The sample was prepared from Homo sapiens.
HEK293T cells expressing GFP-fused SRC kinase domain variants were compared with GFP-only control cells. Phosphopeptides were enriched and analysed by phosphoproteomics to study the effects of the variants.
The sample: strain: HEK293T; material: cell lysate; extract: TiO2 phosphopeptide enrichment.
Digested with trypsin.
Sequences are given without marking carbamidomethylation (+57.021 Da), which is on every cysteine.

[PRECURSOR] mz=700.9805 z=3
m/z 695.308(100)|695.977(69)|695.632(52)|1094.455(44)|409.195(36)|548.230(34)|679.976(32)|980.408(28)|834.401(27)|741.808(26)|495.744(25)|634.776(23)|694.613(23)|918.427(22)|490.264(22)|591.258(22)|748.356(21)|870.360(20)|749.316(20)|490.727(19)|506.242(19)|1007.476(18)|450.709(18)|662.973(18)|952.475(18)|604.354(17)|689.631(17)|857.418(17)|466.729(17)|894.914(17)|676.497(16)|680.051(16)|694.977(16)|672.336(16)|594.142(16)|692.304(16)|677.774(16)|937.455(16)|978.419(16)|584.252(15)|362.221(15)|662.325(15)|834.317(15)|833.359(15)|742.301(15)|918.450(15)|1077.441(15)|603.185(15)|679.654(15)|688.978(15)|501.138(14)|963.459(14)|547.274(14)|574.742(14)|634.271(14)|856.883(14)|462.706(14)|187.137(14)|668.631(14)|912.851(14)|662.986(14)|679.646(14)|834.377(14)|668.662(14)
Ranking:
#1 KS[Phospho]PLIESTANM[Oxidation]DNNQSQK 0.95
Error: +0.1 ppm
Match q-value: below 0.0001
Source protein: Protein phosphatase 1 regulatory subunit 12A (PPP1R12A, O14974)
Residues: 298-315
Organism: Homo sapiens
Observed mass: 2099.920 Da
Order taken from the database: K1-L4, S7-A9, S16-K18
Peak labels:
- 409.195: b7-H2O^2
- 490.264: y4
- 506.242: b4
- 574.742: y10-NH3^2
- 634.776: b11^2
- 679.646: precursor-CH4SO^3
- 679.976: precursor-CH4SO^3 isotope
- 692.304: b12^2
- 694.977: precursor-H2O^3
- 695.308: precursor-NH3^3
- 741.808: y13^2
- 748.356: b6
- 749.316: b13^2
- 833.359: y7
- 870.360: b15^2
- 894.914: y16-NH3^2
- 918.427: b8-H2O
- 978.419: y17-NH3^2
- 980.408: y8
- 1007.476: b9
- 1077.441: y9-NH3
- 1094.455: y9